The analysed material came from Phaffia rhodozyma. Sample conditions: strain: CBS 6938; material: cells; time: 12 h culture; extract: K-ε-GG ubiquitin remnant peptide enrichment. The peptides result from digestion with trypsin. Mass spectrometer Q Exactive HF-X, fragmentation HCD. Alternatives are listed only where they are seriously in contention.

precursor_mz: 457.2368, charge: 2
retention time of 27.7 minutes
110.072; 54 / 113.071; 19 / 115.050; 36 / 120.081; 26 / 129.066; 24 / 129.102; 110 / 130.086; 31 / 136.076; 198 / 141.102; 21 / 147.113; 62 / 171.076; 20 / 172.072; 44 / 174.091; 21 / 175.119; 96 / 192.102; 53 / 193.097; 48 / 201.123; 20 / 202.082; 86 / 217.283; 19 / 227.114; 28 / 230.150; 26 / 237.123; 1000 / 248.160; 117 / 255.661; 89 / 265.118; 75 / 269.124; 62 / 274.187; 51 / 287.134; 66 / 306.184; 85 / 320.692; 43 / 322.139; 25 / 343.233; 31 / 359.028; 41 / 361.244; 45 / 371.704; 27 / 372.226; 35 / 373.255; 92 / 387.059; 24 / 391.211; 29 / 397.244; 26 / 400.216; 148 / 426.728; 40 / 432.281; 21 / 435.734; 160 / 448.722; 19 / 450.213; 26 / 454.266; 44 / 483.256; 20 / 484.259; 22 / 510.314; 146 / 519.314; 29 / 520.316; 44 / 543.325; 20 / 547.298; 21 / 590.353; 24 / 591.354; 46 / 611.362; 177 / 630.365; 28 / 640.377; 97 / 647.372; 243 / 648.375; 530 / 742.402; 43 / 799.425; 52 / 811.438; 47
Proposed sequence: (carb)-AGMTHVVR (85%)
Mods: carbamylation on the N-terminus; Formula: C37H64N14O11S; Theoretical neutral mass: 912.4600 Da; Precursor mass error: -1.0 ppm; Bond coverage: 7 of 7; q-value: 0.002; Source protein: 60s ribosomal protein l3 (A0A0F7SSD0); Protein positions: 51-58; Taxon: Phaffia rhodozyma; Stretches of unproven order: none
Fragment assignments: imm. H = 110.072 | b1 = 115.050 | b2 = 172.072 | y1 = 175.119 | y4 2+ = 255.661 | y2 = 274.187 | y5 2+ = 306.184 | y6 2+ = 371.704 | y3 = 373.255 | y7-H2O 2+ = 391.211 | y7 2+ = 400.216 | prec-NH3 2+ = 448.722 | y4 = 510.314 | y5 = 611.362 | y6 = 742.402 | y7 = 799.425